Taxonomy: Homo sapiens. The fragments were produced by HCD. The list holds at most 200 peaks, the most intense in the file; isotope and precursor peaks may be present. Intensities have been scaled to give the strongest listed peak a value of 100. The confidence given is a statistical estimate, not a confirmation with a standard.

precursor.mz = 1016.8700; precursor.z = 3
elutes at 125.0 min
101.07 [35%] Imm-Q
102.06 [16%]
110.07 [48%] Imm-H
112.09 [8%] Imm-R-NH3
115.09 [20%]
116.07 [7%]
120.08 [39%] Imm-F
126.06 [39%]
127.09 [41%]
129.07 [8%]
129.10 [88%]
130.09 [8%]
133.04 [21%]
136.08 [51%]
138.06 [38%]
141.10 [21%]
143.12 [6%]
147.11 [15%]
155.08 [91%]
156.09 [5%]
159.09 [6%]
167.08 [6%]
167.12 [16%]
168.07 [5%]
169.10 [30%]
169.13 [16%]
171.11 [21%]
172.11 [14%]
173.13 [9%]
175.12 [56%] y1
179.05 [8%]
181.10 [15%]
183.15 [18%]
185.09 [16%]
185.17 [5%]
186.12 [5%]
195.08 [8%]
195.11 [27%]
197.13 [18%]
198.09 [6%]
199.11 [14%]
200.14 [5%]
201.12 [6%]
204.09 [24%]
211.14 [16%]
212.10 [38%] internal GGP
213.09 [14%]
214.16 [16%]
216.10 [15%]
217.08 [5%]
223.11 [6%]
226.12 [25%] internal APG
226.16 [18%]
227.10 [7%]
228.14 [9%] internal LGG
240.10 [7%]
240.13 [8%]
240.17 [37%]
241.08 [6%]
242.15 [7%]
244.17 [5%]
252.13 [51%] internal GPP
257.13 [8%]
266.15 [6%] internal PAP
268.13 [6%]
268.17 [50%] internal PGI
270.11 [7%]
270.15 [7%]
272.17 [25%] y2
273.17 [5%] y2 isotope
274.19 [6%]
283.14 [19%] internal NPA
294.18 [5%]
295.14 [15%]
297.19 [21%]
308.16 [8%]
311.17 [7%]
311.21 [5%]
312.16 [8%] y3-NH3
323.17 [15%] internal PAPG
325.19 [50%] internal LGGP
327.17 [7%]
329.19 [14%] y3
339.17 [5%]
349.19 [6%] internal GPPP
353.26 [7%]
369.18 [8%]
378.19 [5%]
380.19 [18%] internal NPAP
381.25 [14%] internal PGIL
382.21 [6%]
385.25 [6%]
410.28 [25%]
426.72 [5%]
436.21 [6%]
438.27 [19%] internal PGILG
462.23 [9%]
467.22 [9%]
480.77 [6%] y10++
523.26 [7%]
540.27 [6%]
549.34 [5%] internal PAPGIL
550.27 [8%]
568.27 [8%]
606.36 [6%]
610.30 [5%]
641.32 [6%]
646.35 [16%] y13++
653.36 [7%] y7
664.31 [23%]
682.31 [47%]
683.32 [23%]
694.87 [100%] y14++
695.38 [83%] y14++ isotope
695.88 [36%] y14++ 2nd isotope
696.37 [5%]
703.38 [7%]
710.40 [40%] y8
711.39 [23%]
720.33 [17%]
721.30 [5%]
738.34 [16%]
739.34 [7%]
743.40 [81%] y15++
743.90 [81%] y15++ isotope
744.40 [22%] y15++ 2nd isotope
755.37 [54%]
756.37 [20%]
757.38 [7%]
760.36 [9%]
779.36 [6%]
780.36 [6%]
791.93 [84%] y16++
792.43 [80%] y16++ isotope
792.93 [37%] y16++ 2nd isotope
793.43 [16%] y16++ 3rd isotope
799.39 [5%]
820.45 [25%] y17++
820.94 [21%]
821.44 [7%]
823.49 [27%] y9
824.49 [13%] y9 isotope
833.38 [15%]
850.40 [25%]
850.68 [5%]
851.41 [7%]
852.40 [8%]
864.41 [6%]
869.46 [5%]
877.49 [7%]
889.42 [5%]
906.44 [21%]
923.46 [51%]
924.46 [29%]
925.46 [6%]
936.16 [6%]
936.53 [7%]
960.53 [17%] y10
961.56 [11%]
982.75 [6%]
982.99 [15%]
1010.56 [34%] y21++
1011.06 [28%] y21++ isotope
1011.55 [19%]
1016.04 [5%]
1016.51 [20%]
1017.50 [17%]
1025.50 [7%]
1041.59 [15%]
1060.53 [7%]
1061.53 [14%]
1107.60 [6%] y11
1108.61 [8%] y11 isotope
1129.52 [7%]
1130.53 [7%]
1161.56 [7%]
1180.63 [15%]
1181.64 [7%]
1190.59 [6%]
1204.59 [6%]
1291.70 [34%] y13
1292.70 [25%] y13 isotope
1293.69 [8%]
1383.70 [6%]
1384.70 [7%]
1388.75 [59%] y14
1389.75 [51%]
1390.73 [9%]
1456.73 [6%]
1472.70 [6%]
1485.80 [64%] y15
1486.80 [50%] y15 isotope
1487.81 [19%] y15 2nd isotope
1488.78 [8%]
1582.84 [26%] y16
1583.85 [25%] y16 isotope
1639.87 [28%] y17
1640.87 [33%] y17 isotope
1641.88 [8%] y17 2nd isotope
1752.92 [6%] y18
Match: [+42.0106]-M[+15.9949]LQQSTNPAPGILGPPPPSFHLGGPAVGPR [fairly confident]
Formula: C137H214N38O39S | Monoisotopic mass: 3047.5651 Da | Precursor error: +7.6 ppm | Backbone bonds with an ion: 15 of 29 | Protein: Matrin-3 (MATR3, P43243) | Residues: 344-373 | Taxon: Homo sapiens | Neutral mass: 3047.588 Da